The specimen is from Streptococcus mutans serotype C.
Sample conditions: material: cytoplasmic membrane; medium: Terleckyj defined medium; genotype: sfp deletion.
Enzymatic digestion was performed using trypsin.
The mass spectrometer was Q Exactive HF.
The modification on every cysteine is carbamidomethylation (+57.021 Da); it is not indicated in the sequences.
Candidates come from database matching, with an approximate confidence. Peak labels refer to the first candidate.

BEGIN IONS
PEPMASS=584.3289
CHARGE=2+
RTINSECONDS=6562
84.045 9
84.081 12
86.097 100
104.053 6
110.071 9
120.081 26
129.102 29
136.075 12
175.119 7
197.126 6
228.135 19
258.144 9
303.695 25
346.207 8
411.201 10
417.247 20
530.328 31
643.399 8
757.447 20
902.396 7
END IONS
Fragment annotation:
86.097	imm. L/I
530.328	y5
129.102	y1-H2O
757.447	y7
417.247	y4
228.135	int. IN
84.081	imm. K-NH3
411.201	b3
258.144	y2-NH3
84.045	a1
346.207	y3
Putative IDs:
1. [Gln->pyro-Glu]-QWINIIAAQK 90%
PTMs: cyclisation to pyroglutamate on the N-terminus
Chemical formula: C55H86N14O14
Calculated monoisotopic mass: 1166.6448 Da
Share of listed intensity explained: 72%
Observed mass: 1166.643 Da